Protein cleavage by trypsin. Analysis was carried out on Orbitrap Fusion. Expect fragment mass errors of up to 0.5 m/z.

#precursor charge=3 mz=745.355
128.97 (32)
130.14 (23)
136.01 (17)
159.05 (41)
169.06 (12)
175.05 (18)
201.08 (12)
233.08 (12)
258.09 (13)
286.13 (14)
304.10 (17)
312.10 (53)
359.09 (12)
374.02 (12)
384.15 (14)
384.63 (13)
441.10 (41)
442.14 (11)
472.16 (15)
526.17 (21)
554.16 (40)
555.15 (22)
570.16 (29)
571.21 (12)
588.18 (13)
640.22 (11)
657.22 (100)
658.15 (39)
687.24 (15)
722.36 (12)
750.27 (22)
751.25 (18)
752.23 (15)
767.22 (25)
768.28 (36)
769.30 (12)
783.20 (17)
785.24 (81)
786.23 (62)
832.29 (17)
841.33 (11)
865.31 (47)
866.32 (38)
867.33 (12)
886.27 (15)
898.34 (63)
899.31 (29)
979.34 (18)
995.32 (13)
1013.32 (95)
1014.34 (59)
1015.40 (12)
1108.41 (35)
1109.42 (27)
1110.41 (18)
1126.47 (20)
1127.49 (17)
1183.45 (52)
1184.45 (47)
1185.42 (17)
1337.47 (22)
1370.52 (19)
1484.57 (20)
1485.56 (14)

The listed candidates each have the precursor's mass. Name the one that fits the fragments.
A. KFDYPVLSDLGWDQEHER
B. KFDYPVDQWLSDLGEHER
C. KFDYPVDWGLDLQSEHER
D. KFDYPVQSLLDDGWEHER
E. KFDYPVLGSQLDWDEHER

C: KFDYPVDWGLDLQSEHER.

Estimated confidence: secure, 99%
Fragment matches: 136.01 = immonium Y, 159.05 = immonium W, 175.05 = y(1), 258.09 = b(2)-H2O, 286.13 = y(2)-H2O or y(4)++, 304.10 = y(2), 374.02 = b(3)-NH3, 441.10 = y(3), 442.14 = y(3) M+1, 526.17 = b(8)++ or a(4), 554.16 = b(4), 570.16 = y(4), 571.21 = y(4) M+1, 640.22 = y(5)-NH3, 657.22 = y(5), 658.15 = y(5) M+1, 687.24 = b(17)+++, 750.27 = b(6), 767.22 = y(6)-H2O, 785.24 = y(6), 841.33 = y(14)++, 865.31 = b(7), 898.34 = y(7), 899.31 = y(7) M+1, 995.32 = y(8)-H2O, 1013.32 = y(8), 1014.34 = y(8) M+1, 1108.41 = b(9), 1109.42 = b(9) M+1, 1126.47 = y(9), 1127.49 = y(9) M+1, 1183.45 = y(10), 1184.45 = y(10) M+1, 1484.57 = y(12), 1485.56 = y(12) M+1